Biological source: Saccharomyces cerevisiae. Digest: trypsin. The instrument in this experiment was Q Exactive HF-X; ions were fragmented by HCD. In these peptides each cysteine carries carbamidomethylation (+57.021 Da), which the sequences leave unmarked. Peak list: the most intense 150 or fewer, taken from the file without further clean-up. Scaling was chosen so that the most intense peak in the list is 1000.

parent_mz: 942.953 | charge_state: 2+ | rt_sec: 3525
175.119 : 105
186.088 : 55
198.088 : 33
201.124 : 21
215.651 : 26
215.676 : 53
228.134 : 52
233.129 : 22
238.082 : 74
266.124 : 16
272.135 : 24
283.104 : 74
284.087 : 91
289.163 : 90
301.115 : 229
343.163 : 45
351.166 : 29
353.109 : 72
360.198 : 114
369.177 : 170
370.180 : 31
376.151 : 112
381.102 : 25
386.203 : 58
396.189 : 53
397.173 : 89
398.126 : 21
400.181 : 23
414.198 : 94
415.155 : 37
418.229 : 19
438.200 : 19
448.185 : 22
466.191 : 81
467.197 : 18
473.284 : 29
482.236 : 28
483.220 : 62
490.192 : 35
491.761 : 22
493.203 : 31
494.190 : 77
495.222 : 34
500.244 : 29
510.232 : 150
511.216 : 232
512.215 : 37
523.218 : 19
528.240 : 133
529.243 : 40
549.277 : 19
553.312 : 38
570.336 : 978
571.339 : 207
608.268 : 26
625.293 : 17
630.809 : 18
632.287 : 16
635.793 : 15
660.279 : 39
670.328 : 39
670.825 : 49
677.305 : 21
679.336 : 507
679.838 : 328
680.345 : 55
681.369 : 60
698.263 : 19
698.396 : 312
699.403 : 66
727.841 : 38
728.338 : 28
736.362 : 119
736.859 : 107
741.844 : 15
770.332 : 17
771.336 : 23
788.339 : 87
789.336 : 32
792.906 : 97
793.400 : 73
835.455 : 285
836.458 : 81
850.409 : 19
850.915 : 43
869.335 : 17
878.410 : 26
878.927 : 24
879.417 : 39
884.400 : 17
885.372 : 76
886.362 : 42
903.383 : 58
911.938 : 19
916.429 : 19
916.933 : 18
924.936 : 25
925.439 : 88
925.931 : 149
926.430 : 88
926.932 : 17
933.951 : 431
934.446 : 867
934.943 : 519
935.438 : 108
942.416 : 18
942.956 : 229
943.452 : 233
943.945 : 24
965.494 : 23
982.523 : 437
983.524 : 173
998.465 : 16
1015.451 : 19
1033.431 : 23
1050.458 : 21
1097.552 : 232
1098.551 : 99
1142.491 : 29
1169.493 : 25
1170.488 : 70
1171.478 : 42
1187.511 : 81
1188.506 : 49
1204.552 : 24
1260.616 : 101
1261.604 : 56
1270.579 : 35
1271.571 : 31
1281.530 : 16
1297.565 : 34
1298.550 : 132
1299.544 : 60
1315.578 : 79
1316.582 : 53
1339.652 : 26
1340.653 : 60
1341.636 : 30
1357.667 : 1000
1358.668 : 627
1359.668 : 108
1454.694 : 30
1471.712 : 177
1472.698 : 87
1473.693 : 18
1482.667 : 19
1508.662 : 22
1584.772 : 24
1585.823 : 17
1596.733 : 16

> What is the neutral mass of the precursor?
The calculation (m/z − 1.00728) × 2 returns 1883.891 Da.

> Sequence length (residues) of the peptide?
16 residues.

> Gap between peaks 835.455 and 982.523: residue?
The spacing of 147.068 matches phenylalanine (F), whose residue mass is 147.068.

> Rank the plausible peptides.
QGDLNPYDFHQPLANR, 0.99

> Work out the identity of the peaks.
175.12 y1
289.16 y2
360.20 y3
473.28 y4
570.34 y5
698.40 y6
835.46 y7
982.52 y8
491.76 y8^2
1097.55 y9
549.28 y9^2
1260.62 y10
630.81 y10^2
1357.67 y11
679.34 y11^2
1471.71 y12
736.36 y12^2
792.91 y13^2
850.41 y14^2
878.93 y15^2
186.09 b2
301.12 b3
414.20 b4
528.24 b5
625.29 b6
903.38 b8
1050.46 b9
1187.51 b10
1315.58 b11
1596.73 b14
272.14 y2-NH3
553.31 y5-NH3
681.37 y6-NH3
965.49 y8-NH3
1339.65 y11-H2O
1340.65 y11-NH3
670.33 y11-H2O^2
670.83 y11-NH3^2
1454.69 y12-NH3
727.84 y12-NH3^2
283.10 b3-H2O
284.09 b3-NH3
396.19 b4-H2O
397.17 b4-NH3
510.23 b5-H2O
511.22 b5-NH3
608.27 b6-NH3
771.34 b7-NH3
885.37 b8-H2O
886.36 b8-NH3
1033.43 b9-NH3
1169.49 b10-H2O
1170.49 b10-NH3
1297.57 b11-H2O
1298.55 b11-NH3
386.20 a4
500.24 a5
933.95 parent-H2O^2
934.45 parent-NH3^2
942.96 parent^2
228.13 internal-LN
266.12 internal-HQ
343.16 internal-DLN
376.15 internal-PYD
400.18 internal-GDLN
490.19 internal-NPYD
523.22 internal-PYDF
660.28 internal-PYDFH
788.34 internal-PYDFHQ
512.22 b5-NH3 isotope
529.24 b5 isotope
571.34 y5 isotope
679.84 y11^2 isotope
680.35 y11^2 2nd isotope
699.40 y6 isotope
728.34 y12-NH3^2 isotope
736.86 y12^2 isotope
789.34 internal-PYDFHQ isotope
836.46 y7 isotope
934.94 parent-NH3^2 isotope
935.44 parent-NH3^2 2nd isotope
943.45 parent^2 isotope
983.52 y8 isotope
1098.55 y9 isotope
1188.51 b10 isotope
1299.54 b11-NH3 isotope
1316.58 b11 isotope
1358.67 y11 isotope
1359.67 y11 2nd isotope

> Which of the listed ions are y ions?
y1, y2, y3, y4, y5, y6, y7, y8, y9, y10, y11, y12, y13, y14 and y15.